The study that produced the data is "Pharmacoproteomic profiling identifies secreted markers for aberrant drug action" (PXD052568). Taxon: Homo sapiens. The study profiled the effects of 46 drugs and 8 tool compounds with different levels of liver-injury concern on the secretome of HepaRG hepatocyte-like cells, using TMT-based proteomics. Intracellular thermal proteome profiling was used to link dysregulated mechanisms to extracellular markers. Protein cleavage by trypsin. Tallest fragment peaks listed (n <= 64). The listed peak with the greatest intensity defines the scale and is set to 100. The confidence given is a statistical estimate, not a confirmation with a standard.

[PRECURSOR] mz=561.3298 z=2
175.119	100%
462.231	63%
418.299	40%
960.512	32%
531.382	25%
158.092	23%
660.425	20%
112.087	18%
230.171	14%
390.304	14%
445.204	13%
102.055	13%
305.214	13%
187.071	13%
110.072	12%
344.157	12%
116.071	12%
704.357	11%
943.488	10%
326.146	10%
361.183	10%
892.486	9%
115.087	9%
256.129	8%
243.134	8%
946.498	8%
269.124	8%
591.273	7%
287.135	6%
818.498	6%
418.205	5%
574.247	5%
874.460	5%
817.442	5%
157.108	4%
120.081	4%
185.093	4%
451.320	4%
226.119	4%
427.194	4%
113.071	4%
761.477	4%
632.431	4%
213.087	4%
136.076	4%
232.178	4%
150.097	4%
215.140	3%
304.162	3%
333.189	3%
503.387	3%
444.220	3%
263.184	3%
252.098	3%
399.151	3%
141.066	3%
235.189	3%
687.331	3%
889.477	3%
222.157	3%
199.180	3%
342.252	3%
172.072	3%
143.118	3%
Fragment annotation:
y1 +R: 175.119
y2 +E: 304.162
y3 +G: 361.183
y4 +T: 462.231
y5 +E: 591.273
y6 +I: 704.357
b1 +(+304.21)-L: 418.299
b2 +I: 531.382
b3 +E: 660.425
b4 +T: 761.477
b5 +G: 818.498
y1-H2O: 157.108
y1-NH3: 158.092
y2-NH3: 287.135
y3-NH3: 344.157
y4-H2O: 444.220
y4-NH3: 445.204
y5-NH3: 574.247
y6-NH3: 687.331
a1: 390.304
a2: 503.387
a3: 632.431
int(GE): 187.071
int(IE-CO): 215.140
int(IE): 243.134
imm(E): 102.055
imm(R-NH3): 112.087
whole tag: 305.214
Leading candidate: (+304.21)-LIETGER (confidence 99%)
Mods: a TMTpro tag on the N-terminus; Molecular formula: C42[13C]7H85N11[15N]2O16; Explained intensity: 67%; Cleavages seen: 6 of 6; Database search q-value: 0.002; Protein's organism: Homo sapiens; Precursor neutral mass: 1120.645 Da; Stretches of unproven order: none